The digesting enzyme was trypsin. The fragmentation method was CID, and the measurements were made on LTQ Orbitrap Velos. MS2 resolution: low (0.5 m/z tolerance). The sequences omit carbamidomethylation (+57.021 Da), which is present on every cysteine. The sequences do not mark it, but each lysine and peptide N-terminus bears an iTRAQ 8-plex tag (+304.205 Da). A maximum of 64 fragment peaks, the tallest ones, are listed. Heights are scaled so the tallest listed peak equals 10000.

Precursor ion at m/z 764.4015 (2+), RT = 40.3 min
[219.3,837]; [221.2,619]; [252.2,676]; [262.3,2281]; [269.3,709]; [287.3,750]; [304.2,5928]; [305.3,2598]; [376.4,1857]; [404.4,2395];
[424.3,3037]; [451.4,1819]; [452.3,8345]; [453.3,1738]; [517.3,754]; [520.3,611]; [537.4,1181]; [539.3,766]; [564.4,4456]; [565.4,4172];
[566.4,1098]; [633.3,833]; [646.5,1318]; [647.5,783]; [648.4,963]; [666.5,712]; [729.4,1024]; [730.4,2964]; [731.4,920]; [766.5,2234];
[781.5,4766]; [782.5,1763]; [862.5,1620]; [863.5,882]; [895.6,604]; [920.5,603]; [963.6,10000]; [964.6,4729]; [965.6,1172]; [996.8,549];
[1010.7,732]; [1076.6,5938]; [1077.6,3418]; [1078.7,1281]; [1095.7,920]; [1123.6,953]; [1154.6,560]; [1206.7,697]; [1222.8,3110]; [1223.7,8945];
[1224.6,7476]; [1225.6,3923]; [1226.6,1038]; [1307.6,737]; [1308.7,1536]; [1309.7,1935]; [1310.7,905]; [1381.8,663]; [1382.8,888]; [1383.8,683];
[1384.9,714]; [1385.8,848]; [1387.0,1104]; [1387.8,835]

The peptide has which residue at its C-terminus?
R (arginine).

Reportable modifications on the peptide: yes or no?
None to report.

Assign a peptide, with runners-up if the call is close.
FITDNTVEER
Reliability: 0.99

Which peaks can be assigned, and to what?
963.6 = y8 | 452.3 = b1 | 1076.6 = y9 | 304.2 = y2 | 781.5 = b4 | 964.6 = y8 isotope | 1077.6 = y9 isotope | 424.3 = a1 | 730.4 = y6-NH3 | 782.5 = b4 isotope | 453.3 = b1 isotope | 862.5 = y7 | 537.4 = a2 | 729.4 = y6-H2O | 648.4 = b3-H2O | 731.4 = y6-NH3 isotope | 1095.7 = b7 | 863.5 = y7 isotope | 633.3 = y5 | 287.3 = y2-NH3 | 666.5 = b3 | 1206.7 = b8-H2O | 895.6 = b5 | 996.8 = b6